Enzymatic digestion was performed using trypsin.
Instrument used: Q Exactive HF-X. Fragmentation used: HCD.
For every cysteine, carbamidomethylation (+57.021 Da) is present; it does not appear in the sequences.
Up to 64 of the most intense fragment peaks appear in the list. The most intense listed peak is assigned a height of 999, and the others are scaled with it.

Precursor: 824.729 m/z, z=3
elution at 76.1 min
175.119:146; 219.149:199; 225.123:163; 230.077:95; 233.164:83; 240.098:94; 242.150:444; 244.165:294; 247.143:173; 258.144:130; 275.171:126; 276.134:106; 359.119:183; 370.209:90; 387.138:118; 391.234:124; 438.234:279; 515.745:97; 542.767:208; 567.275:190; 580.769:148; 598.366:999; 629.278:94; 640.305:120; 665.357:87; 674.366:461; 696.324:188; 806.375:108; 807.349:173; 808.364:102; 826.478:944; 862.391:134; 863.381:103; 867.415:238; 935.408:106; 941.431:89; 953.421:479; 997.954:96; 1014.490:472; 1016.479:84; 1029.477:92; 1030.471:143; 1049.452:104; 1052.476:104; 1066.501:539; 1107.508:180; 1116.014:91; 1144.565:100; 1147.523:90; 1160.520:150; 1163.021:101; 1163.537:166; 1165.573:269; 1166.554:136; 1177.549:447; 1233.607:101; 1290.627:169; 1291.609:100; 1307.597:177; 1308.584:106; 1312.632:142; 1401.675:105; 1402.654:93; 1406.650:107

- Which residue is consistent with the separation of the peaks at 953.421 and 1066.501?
  Gap of 113.080 observed, consistent with residue mass 113.084 for leucine or isoleucine (L/I).

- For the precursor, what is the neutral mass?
  A neutral mass of 2471.165 Da follows from (m/z − 1.00728) × 3.

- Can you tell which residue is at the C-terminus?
  Lysine, K.

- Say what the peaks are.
  m/z 275.171: y2+
m/z 438.234: y3+
m/z 567.275: y4+
m/z 696.324: y5+
m/z 953.421: y7+
m/z 1066.501: y8+
m/z 1165.573: y9+
m/z 1312.632: y10+
m/z 1116.014: y17++
m/z 242.150: b2+
m/z 370.209: b3+
m/z 1160.520: b9+
m/z 580.769: b9++
m/z 1307.597: b10+
m/z 1163.537: b18++
m/z 258.144: y2-NH3+
m/z 806.375: y6-H2O+
m/z 807.349: y6-NH3+
m/z 935.408: y7-H2O+
m/z 1107.508: y17-NH3++
m/z 225.123: b2-NH3+

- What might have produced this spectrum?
  LQQFFNHNMFVLEQEEYQK - very strong

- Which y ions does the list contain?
  y2, y3, y4, y5, y7, y8, y9, y10 and y17.

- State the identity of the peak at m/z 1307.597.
  The identity of the m/z 1307.597 peak is b10+: the first 10 residues (LQQFFNHNMF), charge 1+.